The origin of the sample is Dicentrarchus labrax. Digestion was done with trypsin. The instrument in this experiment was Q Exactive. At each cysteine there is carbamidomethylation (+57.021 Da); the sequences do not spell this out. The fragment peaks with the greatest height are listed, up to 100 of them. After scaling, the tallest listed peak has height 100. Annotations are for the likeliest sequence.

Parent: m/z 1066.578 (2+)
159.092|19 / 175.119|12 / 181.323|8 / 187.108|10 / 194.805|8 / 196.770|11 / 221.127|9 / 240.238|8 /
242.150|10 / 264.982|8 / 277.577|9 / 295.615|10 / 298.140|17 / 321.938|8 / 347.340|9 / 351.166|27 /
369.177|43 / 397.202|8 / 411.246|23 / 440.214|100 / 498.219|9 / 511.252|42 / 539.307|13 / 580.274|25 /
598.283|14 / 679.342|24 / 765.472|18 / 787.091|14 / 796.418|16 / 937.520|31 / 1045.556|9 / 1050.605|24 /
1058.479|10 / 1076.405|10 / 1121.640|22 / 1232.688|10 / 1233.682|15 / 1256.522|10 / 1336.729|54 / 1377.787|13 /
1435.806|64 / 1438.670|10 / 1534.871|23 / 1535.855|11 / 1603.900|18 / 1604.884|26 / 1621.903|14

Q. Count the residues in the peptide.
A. Length: 21 residues.

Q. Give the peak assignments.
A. {"y1 +R": 175.119, "y3 +HV": 411.246, "y4 +Q": 539.307, "y6 +LL": 765.472, "y8 +GD": 937.520, "y9 +L": 1050.605, "y10 +A": 1121.640, "y12 +SQ": 1336.729, "y13 +V": 1435.806, "y14 +V": 1534.871, "y15 +S": 1621.903, "b3 +(pyro)-QVS": 298.140, "b4 +A": 369.177, "b5 +A": 440.214, "b6 +A": 511.252, "b7 +S": 598.283, "b9 +VV": 796.418, "y15-H2O": 1603.900, "y15-NH3": 1604.884, "b4-H2O": 351.166, "b7-H2O": 580.274, "b8-H2O": 679.342, "VS internal": 187.108, "LQ internal": 242.150}

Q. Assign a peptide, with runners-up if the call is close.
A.
1. (pyro)-QVSAAASVVSQALGDLLQHVR, probability 99%

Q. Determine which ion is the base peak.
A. The ion b5 accounts for m/z 440.214: the first 5 residues (QVSAA), charge 1+.

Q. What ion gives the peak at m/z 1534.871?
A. Identity of m/z 1534.871: y14 - the last 14 residues (VVSQALGDLLQHVR), charge 1+.